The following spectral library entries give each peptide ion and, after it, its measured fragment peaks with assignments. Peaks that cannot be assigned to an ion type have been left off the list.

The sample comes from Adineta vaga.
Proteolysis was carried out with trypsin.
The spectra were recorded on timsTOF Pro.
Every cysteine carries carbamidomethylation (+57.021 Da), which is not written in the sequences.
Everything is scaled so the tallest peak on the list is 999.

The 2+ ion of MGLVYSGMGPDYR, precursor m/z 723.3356
270.181 32 GLV internal
302.154 175 b3
338.185 134 y2
373.229 87 a4
401.219 61 b4
550.264 75 y4
564.251 31 y10-NH3^2
590.256 36 y5-NH3
607.283 245 y5
623.321 40 a6
651.318 31 b6
738.324 46 y6
795.347 438 y7
882.377 584 y8
1045.444 999 y9
1144.510 139 y10
Confidence in the match: confident